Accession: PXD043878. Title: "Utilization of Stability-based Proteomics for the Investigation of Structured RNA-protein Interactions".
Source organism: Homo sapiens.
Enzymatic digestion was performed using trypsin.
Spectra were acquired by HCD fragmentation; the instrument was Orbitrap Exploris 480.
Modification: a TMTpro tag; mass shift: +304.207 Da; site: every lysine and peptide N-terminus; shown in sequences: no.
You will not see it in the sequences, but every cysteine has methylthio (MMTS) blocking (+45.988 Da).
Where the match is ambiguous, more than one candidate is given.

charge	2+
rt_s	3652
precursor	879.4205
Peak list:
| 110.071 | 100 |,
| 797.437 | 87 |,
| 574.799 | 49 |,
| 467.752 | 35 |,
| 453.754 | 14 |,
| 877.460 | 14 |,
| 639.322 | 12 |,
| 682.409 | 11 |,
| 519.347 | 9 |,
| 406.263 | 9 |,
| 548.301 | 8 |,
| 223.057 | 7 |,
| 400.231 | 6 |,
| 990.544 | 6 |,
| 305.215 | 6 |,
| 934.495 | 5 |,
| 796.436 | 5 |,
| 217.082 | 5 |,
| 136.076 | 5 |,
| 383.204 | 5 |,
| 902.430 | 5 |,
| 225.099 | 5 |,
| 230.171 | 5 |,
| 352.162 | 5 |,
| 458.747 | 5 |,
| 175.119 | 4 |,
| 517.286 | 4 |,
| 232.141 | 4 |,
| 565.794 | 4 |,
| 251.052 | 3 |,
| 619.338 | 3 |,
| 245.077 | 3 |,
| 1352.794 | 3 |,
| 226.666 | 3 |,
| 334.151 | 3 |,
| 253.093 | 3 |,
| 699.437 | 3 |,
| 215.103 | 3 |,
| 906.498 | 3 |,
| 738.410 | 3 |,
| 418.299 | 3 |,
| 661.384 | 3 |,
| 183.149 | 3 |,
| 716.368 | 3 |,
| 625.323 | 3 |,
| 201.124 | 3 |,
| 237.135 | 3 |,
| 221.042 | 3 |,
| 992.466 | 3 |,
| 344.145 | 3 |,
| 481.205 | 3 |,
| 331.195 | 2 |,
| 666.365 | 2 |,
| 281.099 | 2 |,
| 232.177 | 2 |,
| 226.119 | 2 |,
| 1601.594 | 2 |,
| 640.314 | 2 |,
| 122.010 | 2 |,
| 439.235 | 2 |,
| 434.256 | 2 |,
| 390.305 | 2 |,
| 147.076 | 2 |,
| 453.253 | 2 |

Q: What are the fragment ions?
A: imm. H (110.07) | imm. Y (136.08) | VT internal (201.12) | VD internal (215.10) | DE-28 internal (217.08) | TC-28 internal (223.06) | DH-28 internal (225.10) | HV internal (237.14) | DE internal (245.08) | TC internal (251.05) | DH internal (253.09) | y2 (281.10) | cleaved tag (305.22) | VDE internal (344.15) | DHV internal (352.16) | b1 (406.26) | HVDE internal (481.21) | b6^2 (517.29) | b2 (519.35) | b7-18^2 (565.79) | b7^2 (574.80) | b8^2 (639.32) | b3 (682.41) | b4 (797.44) | a5 (906.50) | b5 (934.50)

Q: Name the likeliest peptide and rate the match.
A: TLYDHVDEVTCL 99%

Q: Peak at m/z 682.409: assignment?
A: Peak at m/z 682.409, assigned b3: the first 3 residues (TLY), charge 1+.

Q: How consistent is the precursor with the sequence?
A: Expected m/z 879.4241; deviation -4.1 ppm.